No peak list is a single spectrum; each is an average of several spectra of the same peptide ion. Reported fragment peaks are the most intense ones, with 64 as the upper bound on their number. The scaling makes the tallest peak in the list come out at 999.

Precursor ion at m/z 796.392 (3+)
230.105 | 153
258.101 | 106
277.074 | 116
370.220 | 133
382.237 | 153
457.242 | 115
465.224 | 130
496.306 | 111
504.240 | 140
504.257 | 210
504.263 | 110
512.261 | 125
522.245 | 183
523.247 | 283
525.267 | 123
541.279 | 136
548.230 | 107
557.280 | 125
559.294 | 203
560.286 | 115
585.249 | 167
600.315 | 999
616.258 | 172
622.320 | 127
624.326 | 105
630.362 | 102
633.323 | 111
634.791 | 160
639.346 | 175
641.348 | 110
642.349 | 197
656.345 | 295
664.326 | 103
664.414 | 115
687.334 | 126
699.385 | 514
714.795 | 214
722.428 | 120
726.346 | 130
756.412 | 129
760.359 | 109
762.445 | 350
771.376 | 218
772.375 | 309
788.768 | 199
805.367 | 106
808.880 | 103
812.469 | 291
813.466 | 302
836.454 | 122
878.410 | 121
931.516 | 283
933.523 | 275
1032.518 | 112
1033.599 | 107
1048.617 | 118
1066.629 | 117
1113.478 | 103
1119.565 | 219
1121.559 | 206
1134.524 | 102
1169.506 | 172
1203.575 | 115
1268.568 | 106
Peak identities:
699.385: y6
812.469: y7 +L
1119.565: y9 +C(+57.02)F
560.286: y9++
760.359: y13++
808.880: y14++ +P
726.346: y20+++
600.315: b6
771.376: b8 +GN
1169.506: b12
1268.568: b13 +V
687.334: y12-NH3++
525.267: b5-H2O
813.466: y7 13C
Assignment: LPFANGGNPEDGVC(+57.02)FLVPAAWR 90%
PTMs: carbamidomethylation on C14
Calculated mass: 2386.1528 Da
Residues whose order the peaks leave open: L1-P2, F3-G6, G7-N8, E10-G12, C14-F15, V17-R22

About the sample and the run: The biological source of the sample is Zea mays. Precursors were fragmented using CID.